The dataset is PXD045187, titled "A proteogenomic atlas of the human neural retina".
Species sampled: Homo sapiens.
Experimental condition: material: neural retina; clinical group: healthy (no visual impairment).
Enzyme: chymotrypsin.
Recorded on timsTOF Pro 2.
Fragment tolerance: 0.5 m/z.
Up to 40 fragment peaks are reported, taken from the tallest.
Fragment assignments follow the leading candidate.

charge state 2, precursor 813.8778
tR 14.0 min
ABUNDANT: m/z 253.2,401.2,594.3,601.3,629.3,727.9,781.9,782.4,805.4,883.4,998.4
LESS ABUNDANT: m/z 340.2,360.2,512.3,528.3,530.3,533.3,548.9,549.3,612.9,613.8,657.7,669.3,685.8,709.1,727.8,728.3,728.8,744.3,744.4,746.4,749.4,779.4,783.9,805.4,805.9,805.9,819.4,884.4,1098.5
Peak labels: {"y9": 998.4, "y8": 883.4, "y5": 594.3, "parent-H2O++": 805.4, "b4": 401.2, "a6": 601.3, "y2": 253.2, "b6": 629.3, "y13++": 727.9, "b7": 744.4, "y10++": 549.3, "y8 13C": 884.4, "b5": 530.3, "y12-H2O++": 669.3, "b5-H2O": 512.3}
Proposed peptide: ATVEEVDAAM[+15.9949]NARPH
Probability: 99%
Not ruled out: n/a
PTMs: oxidation on M10 | Intensity explained: 52% | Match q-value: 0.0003 | Observed mass: 1625.741 Da | Specificity: one end was not made by the enzyme | Stretches of unproven order: A1-T2, V3-E4, A8-M10, N11-R13, P14-H15